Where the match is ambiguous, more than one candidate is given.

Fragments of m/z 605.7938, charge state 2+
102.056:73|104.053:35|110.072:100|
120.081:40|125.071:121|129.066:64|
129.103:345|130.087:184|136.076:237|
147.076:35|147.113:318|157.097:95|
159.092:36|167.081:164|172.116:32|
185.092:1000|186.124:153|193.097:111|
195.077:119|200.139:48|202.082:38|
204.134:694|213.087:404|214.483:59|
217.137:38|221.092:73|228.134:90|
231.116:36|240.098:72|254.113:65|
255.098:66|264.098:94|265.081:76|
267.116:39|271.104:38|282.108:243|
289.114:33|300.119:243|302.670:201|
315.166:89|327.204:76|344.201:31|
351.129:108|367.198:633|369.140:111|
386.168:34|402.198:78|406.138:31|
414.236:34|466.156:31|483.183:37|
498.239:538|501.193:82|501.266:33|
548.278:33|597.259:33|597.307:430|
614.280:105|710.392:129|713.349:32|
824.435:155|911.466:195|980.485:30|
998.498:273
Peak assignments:
- 185.092: a2
- 204.134: y2
- 367.198: y3
- 498.239: y4
- 597.307: y5
- 213.087: b2
- 129.103: y1-H2O
- 147.113: y1
- 998.498: y9
- 282.108: b3-H2O
- 300.119: b3
- 136.076: imm Y
- 911.466: y8
- 130.087: y1-NH3
- 824.435: y7
- 186.124: y2-H2O
- 710.392: y6
- 195.077: b2-H2O
- 369.140: b4-H2O
- 193.097: int YG-CO
- 614.280: b6
- 228.134: int NI
- 315.166: int SNI
- 501.193: b5
- 402.198: int SSNI
- 327.204: int NIV
- 221.092: int YG
- 200.139: int NI-CO
- 271.104: int SSN-H2O
- 202.082: int SN
- 483.183: b5-H2O
- 231.116: int VM
- 104.053: imm M
- 386.168: int PSSN
- 414.236: int SNIV
- 289.114: int SSN
- 548.278: y10++
- 713.349: b7
- 344.201: int IVM
- 980.485: y9-H2O
What it could be: {"DPSSNIVMYGK": "99%"}
Chemical formula: C52H83N13O18S | Theoretical neutral mass: 1209.5700 Da | Error: +2.5 ppm | Precursor neutral mass: 1209.573 Da

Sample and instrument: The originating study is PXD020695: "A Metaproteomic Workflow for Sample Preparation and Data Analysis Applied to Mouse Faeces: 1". Sample conditions: organism: mouse gut metagenome; material: faeces. Proteolysis was carried out with trypsin. How were the spectra acquired? On Q Exactive HF, using HCD.